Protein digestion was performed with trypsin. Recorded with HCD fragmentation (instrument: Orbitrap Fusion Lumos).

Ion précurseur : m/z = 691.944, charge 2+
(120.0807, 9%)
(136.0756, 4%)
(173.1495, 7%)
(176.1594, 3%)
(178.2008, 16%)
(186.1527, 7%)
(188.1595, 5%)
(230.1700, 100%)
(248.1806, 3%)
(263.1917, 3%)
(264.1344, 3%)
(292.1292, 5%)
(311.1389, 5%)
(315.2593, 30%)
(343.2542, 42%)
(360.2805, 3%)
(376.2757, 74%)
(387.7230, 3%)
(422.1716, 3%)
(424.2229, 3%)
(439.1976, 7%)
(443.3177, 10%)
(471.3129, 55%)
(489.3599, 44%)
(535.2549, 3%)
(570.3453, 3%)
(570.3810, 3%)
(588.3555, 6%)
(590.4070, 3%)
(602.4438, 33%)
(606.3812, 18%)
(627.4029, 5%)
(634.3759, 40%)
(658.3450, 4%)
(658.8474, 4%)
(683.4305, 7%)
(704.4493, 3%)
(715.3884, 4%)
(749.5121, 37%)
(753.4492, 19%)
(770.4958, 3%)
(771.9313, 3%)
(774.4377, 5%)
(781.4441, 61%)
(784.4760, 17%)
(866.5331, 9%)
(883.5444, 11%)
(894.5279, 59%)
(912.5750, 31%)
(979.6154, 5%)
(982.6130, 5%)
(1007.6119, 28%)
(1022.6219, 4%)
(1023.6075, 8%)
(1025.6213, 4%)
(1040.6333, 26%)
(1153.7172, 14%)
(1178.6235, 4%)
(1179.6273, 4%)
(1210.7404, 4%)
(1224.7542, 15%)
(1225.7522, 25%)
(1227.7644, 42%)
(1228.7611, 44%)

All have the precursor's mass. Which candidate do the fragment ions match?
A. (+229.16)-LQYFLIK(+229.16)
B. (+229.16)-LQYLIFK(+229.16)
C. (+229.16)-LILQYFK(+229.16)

The peptide is (+229.16)-LQYFLIK(+229.16) (A). Series b and y, matched ions: 12 for A, 8 for B and 4 for C.

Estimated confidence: probable, 95%
Peak labels:
120.0807: immonium F
136.0756: immonium Y
230.1700: tag ion
264.1344: int(QY-CO)
292.1292: int(QY)
311.1389: int(YF)
315.2593: a1
343.2542: b1
376.2757: y1
424.2229: int(YFL)
439.1976: int(QYF)
443.3177: a2
471.3129: b2
489.3599: y2
602.4438: y3
606.3812: a3
634.3759: b3
683.4305: prec-NH3++
749.5121: y4
753.4492: a4
781.4441: b4
866.5331: a5
894.5279: b5
912.5750: y5
979.6154: a6
1007.6119: b6
1023.6075: y6-NH3
1040.6333: y6